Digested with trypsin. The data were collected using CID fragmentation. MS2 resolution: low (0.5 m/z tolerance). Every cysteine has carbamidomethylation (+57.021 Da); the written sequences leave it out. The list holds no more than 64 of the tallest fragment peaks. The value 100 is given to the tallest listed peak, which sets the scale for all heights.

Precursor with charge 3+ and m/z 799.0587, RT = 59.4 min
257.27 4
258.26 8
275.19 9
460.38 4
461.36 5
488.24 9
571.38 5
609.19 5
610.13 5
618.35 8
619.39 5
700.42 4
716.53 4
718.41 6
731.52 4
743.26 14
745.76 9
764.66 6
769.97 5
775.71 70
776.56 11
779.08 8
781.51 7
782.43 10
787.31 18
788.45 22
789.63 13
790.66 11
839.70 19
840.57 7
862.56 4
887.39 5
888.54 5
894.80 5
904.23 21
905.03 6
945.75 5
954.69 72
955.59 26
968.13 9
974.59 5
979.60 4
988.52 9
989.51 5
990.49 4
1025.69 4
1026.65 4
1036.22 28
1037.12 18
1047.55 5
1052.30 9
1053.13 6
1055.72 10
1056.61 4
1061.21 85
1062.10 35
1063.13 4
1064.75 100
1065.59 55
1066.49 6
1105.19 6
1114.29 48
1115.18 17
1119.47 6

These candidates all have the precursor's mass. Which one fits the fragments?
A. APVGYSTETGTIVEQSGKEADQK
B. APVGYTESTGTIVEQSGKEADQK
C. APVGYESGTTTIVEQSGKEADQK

Option B. Matching the b and y ions to the spectrum gives 17 for A, 19 for B and 16 for C.

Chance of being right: 0.99
Peaks accounted for: 257.27 (y2-H2O), 258.26 (y2-NH3), 275.19 (y2), 461.36 (y4), 488.24 (b5), 571.38 (b6-H2O), 743.26 (y21³⁺), 745.76 (y14²⁺), 775.71 (y7 or y22³⁺), 839.70 (y16²⁺ or b17²⁺), 862.56 (y8), 904.23 (y17²⁺), 954.69 (y18²⁺), 968.13 (b19²⁺), 1036.22 (y19²⁺), 1052.30 (b21-H2O²⁺), 1055.72 (y20-H2O²⁺), 1061.21 (b21²⁺), 1064.75 (y20²⁺ or b11), 1114.29 (y21²⁺)